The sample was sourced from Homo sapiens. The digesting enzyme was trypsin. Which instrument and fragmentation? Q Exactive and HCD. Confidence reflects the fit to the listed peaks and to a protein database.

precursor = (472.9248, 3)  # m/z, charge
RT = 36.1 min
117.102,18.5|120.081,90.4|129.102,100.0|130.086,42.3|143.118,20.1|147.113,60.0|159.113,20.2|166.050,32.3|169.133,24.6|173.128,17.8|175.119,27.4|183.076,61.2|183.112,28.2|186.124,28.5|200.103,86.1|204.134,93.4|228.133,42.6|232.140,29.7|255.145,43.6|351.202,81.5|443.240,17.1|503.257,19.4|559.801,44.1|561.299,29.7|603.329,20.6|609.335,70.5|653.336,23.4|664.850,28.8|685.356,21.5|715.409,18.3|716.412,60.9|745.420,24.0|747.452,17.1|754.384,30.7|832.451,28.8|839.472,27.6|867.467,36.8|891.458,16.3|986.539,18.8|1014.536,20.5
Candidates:
- AQVARPGGDTIFGK (0.90)
Theoretical neutral mass: 1415.7521 Da | Precursor mass error: +0.3 ppm | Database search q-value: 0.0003 | Order not shown by the fragments: A1-Q2, A4-R5, P6-I11
Assignments: 120.081 [F immonium] | 129.102 [y1-H2O] | 130.086 [y1-NH3] | 147.113 [y1] | 183.076 [b2-NH3] | 186.124 [y2-H2O] | 200.103 [b2] | 204.134 [y2] | 228.133 [int QV] | 255.145 [b5-NH3++] | 351.202 [y3] | 559.801 [y11++] | 609.335 [y12++] | 664.850 [y13-NH3++] | 891.458 [y9]